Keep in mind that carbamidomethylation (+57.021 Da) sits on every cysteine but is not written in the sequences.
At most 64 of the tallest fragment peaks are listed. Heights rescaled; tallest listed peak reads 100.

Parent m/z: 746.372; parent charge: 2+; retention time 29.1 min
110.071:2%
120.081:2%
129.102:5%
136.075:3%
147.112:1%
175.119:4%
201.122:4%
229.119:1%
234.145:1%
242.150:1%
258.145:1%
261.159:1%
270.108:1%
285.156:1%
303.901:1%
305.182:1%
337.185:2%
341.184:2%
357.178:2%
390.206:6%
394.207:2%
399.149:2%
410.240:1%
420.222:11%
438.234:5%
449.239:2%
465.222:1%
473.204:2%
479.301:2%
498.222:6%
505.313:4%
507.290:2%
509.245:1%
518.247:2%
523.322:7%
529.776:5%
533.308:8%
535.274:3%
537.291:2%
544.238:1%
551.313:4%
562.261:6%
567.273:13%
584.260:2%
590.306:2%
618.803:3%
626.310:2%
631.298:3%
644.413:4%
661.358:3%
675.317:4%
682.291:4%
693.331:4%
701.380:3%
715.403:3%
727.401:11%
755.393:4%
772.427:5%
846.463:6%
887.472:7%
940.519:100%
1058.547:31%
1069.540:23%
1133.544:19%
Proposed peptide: GVTTPM(+15.99)DIANEISK
Conf.: 0.90
Modified residues: oxidation on M6 | Molecular formula: C62H106N16O24S | Monoisotopic mass: 1490.7287 Da | Share of listed intensity explained: 21% | Protein: threonine--tRNA ligase (PPAR00522_LOCUS19218, A0A7S0VMW3) | Residues the ladder does not order: G1-T3, P5-I8, N10-I12
Ion assignments: 1069.540 y10-CH4SO | 1133.544 y10 | 567.273 y10++ | 438.234 b5-H2O | 129.102 a2 | 535.274 y10-CH4SO++ | 661.358 y6 | 341.184 b4-H2O | 590.306 y5 | 147.112 y1 | 258.145 b3 | 234.145 y2

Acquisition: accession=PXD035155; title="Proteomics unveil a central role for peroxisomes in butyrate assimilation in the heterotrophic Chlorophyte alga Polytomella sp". The sample comes from Polytomella sp. SAG 198.80. Digestion protease: trypsin. Instrument = Q Exactive HF.